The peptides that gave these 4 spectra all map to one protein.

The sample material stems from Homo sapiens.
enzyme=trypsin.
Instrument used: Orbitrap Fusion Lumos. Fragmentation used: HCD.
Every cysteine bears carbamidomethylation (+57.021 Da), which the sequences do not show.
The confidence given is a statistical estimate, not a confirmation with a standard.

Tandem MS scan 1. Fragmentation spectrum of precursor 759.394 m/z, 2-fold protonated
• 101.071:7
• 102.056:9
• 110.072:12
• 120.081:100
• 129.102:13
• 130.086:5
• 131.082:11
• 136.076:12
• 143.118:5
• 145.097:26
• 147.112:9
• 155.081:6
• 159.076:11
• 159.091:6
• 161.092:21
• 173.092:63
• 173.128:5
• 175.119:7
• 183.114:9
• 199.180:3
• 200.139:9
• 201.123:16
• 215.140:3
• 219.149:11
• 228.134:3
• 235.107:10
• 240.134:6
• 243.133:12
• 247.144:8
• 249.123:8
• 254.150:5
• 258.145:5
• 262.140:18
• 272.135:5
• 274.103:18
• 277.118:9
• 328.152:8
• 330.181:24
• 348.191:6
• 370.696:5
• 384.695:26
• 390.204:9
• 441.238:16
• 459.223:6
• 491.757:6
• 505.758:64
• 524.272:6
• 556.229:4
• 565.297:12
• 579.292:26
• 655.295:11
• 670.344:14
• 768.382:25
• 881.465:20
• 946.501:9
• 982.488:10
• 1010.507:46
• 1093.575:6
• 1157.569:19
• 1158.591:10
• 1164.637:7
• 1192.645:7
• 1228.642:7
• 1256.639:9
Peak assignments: 102.056 imm. E, 110.072 imm. H, 120.081 imm. F, 145.097 int(TA-CO), 155.081 int(TA-H2O), 161.092 y2, 173.092 int(TA), 173.128 int(VT-CO), 183.114 int(VT-H2O), 201.123 int(VT), 215.140 int(LE-CO), 219.149 int(FV-CO), 243.133 int(LE), 247.144 int(FV), 249.123 int(EF-CO), 262.140 y3, 272.135 b2, 277.118 int(EF), 330.181 int(FVT-H2O), 348.191 int(FVT), 384.695 b6(2+), 390.204 int(LEF), 441.238 b7(2+), 505.758 b8(2+), 556.229 b4, 579.292 b9(2+), 655.295 b5, 670.344 b11-H2O(2+), 768.382 b6, 881.465 b7, 1010.507 b8, 1093.575 b9-CH4SO, 1157.569 b9, 1192.645 b10-CH4SO, 1228.642 y11-H2O, 1256.639 b10
Hits:
  RDHM(+15.99)VLLEFVTAA (prob. 95%)

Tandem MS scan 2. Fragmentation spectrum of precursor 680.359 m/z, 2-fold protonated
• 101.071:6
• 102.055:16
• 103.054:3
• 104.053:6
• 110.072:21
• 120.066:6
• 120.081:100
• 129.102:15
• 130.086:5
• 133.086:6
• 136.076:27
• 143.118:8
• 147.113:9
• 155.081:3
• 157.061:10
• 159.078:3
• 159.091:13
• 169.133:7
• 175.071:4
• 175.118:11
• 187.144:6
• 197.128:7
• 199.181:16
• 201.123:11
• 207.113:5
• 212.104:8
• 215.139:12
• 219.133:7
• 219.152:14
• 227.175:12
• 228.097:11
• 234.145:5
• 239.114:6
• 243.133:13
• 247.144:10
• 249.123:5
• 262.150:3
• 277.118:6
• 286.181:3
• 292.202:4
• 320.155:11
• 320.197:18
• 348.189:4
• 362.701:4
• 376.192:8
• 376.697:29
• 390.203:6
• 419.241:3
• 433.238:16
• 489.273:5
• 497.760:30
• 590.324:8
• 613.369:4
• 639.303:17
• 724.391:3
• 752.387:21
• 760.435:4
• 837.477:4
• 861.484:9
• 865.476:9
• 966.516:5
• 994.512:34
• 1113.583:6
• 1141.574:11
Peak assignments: 102.055 y1-H2O, 104.053 imm. M, 110.072 imm. H, 120.066 y1, 120.081 imm. F, 199.181 int(LL-CO), 201.123 y2-H2O, 215.139 int(LE-CO), 219.133 y2, 227.175 int(LL), 243.133 int(LE), 247.144 int(FV), 249.123 int(EF-CO), 277.118 int(EF), 320.155 b5(2+), 348.189 y3-H2O, 376.697 b6(2+), 390.203 int(LEF), 433.238 b7(2+), 489.273 int(LEFV), 497.760 b8(2+), 639.303 b5, 724.391 a6, 752.387 b6, 837.477 a7, 865.476 b7, 966.516 a8, 994.512 b8, 1113.583 a9, 1141.574 b9
Hits:
  RDHMVLLEFVT (prob. 99%)

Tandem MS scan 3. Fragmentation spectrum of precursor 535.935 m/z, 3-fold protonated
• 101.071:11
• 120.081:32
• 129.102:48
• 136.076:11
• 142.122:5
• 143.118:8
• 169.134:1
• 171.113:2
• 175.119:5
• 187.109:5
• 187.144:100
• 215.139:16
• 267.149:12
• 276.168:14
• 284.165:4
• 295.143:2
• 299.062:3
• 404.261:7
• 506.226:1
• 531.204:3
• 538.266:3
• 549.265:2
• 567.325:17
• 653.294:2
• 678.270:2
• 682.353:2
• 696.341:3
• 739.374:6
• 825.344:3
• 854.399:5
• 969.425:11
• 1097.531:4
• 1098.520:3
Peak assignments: 120.081 imm. F, 136.076 imm. Y, 175.119 y1, 187.144 a2, 215.139 b2, 267.149 int(FF-CO), 276.168 y2, 284.165 y4(2+), 295.143 int(FF), 404.261 y3, 506.226 int(FKDD), 538.266 int(FFKD), 549.265 y9(2+), 567.325 y4, 682.353 y5, 696.341 y11(2+), 739.374 y6, 854.399 y7, 969.425 y8, 1097.531 y9
Hits:
  TIFFKDDGN(+0.98)YKTR (prob. 99%)

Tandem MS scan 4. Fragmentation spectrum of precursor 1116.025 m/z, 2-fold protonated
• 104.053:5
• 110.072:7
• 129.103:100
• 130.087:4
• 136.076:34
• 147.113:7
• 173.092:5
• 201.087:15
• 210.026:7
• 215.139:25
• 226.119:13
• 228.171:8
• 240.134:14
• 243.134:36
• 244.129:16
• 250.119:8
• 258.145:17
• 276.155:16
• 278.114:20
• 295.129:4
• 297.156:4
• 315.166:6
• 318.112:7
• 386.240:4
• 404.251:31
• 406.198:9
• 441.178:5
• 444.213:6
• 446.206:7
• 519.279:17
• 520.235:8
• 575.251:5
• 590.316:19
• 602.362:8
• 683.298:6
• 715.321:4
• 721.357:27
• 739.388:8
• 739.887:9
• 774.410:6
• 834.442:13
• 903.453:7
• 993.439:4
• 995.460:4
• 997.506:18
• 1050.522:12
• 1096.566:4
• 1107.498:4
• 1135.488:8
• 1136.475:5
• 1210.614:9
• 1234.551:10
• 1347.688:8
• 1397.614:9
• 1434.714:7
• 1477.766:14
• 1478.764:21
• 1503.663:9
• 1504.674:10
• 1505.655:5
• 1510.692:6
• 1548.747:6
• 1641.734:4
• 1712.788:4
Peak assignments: 104.053 imm. M, 110.072 imm. H, 129.103 y1-H2O, 130.087 y1-NH3, 136.076 imm. Y, 147.113 y1, 215.139 a2, 243.134 b2, 244.129 int(DK), 250.119 int(YN-CO), 258.145 y2-H2O, 276.155 y2, 278.114 int(YN), 315.166 int(ADK), 318.112 int(MAD), 386.240 y3-H2O, 404.251 y3, 406.198 b3, 441.178 int(YNY), 444.213 int(ADKQ(+0.98)), 446.206 int(MADK), 519.279 y4, 520.235 b4, 590.316 y5, 683.298 b5, 721.357 y6, 834.442 y7, 997.506 y8, 1096.566 y9, 1107.498 p-NH3(2+), 1135.488 b9, 1210.614 y10, 1234.551 b10, 1347.688 y11, 1397.614 b11, 1434.714 y12, 1510.692 b12, 1548.747 y13, 1641.734 b13, 1712.788 b14
Hits:
  LEYNYNSHNVYIMADKQ(+0.98)K (prob. 98%)

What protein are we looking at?
Green fluorescent protein (GFP, P42212, Aequorea victoria).

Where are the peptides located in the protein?
TIFFKDDGNYKTR (97-109), LEYNYNSHNVYIMADKQK (141-158), RDHMVLLEFVT (215-225), RDHMVLLEFVTAA (215-227).

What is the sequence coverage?
A total of 44 of 238 residues (18%).